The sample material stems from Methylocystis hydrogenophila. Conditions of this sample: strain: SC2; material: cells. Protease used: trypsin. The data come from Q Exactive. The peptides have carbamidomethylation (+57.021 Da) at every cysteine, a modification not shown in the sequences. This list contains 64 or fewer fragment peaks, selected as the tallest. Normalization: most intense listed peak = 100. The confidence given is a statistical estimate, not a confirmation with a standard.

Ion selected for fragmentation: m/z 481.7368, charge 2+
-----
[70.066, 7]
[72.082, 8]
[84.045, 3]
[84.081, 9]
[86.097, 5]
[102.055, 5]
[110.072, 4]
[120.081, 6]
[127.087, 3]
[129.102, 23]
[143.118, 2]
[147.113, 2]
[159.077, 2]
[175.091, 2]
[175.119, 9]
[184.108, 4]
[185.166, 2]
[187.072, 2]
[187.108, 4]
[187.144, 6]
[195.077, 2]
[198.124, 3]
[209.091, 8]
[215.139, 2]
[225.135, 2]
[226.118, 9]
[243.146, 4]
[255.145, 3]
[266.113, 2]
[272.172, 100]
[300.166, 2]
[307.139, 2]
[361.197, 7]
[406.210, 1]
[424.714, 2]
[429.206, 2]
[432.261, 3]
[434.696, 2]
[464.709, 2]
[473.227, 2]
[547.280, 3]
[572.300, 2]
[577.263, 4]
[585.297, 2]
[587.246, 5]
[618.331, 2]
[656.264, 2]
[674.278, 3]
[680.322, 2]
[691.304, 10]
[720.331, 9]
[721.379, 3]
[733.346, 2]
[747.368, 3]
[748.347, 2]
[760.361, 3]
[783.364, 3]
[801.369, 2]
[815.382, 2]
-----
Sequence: NKGEFDPR (99%)
Formula: C41H63N13O14 | Calculated monoisotopic mass: 961.4617 Da | Precursor error: -2.8 ppm | Share of listed intensity explained: 58% | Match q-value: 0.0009
Peak annotations: 272.172 y2, 691.304 b6, 720.331 y6, 175.119 y1, 84.081 Imm-K-NH3, 226.118 b2-NH3, 70.066 Imm-P, 120.081 Imm-F, 102.055 Imm-E, 243.146 b2, 674.278 b6-NH3, 84.045 Imm-E-H2O, 255.145 y2-NH3, 424.714 y7++, 159.077 internal-GE-CO, 187.072 internal-GE, 429.206 b4, 473.227 parent-NH3++, 225.135 b2-H2O, 300.166 b3